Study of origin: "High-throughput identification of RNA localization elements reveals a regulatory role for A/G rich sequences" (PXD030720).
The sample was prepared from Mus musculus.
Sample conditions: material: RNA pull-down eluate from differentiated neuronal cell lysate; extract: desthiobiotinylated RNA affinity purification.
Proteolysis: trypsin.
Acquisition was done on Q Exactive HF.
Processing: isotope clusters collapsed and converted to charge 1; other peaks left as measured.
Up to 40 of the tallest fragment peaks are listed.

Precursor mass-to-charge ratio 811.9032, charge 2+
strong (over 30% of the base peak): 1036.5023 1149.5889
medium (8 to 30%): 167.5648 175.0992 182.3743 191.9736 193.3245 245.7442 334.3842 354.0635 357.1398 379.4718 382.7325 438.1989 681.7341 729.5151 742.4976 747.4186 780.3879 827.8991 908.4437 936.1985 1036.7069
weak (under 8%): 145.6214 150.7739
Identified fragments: 357.1398 b4-H2O; 780.3879 y8; 908.4437 y9; 1036.5023 y10; 1149.5889 y11
ID: ESASVLQQSSSLSGSR (highly likely, 90%)
Molecular formula: C64H111N21O28 | Precursor mass error: +0.7 ppm | Bond coverage: 4 of 15 | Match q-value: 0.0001 | From protein: Transcription initiation factor TFIID subunit 8 (Taf8, Q9EQH4) | Protein's organism: Mus musculus | Measured neutral mass: 1621.792 Da | Residues whose order the peaks leave open: E1-V5, S9-R16